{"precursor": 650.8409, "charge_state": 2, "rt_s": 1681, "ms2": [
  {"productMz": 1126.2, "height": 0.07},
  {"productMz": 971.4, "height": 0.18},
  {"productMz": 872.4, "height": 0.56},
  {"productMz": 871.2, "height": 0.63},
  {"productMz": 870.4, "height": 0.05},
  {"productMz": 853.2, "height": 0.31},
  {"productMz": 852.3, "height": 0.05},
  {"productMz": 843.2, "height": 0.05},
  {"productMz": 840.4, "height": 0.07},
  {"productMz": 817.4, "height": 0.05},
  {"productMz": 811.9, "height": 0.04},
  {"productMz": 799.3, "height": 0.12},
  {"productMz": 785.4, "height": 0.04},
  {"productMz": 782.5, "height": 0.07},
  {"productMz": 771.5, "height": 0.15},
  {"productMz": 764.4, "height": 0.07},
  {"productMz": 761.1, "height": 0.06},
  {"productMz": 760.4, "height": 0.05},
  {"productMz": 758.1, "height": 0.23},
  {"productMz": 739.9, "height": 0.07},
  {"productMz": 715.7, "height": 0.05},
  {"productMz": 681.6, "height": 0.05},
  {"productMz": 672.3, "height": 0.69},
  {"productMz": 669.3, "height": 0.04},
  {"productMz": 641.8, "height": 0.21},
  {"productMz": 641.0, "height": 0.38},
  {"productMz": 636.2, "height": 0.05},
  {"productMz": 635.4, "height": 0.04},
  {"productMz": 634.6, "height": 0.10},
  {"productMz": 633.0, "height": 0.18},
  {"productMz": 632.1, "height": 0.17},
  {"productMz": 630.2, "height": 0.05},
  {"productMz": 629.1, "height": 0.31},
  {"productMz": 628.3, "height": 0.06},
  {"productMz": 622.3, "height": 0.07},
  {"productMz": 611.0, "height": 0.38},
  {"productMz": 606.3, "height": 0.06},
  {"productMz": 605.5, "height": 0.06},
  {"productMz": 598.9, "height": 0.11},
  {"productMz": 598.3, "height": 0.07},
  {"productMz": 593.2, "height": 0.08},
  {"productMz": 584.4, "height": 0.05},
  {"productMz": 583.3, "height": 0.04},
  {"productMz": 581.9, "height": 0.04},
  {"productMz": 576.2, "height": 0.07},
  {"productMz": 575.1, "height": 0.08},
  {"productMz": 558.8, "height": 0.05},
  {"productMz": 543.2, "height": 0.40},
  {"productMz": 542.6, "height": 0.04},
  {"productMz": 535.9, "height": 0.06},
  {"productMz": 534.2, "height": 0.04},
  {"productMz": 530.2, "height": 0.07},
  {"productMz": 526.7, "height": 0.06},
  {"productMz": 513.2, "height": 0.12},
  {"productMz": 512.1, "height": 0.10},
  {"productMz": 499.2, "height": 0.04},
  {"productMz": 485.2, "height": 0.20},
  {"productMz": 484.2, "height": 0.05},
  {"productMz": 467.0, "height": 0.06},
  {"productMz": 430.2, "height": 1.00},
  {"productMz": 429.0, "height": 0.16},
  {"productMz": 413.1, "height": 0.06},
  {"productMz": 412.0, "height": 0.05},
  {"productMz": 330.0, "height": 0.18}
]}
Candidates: {"DDVVTVELPGTR": "near certain"}
Monoisotopic mass: 1299.6670 Da | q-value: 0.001 | Protein match: CBS domain protein (VNG_2351C, Q9HMW8) | Species: Halobacterium salinarum
Ion assignments: y4+ (430.2), y5+ (543.2), y6+ (672.3), y7+ (771.5), y8+ (872.4), y9+ (971.4), y11++ (593.2), b3+ (330.0), b4+ (429.0), b5+ (530.2), b6+ (629.1), b7+ (758.1), b8+ (871.2), y4-NH3+ (413.1), b5-H2O+ (512.1), b8-H2O+ (853.2), b6+ 13C (630.2)

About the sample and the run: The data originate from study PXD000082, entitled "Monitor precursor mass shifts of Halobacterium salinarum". Organisms in this study: Halobacterium salinarum and Homo sapiens. Cells lysed; gas vesicles removed by flotation and ultracentrifugation (GV-depleted lysate); proteins trypsin-digested, C18 spin-column cleanup; LC-MS/MS on LTQ-Orbitrap XL, SEQUEST search. Conditions of this sample: strain: NRC-1; material: gas vesicle-depleted cell lysate; medium: complex Halobacterium medium with trace metals (CM+). Proteolytic enzyme: trypsin. Spectra were acquired by CID fragmentation. Low-resolution MS/MS; allow 0.5 m/z on fragment masses.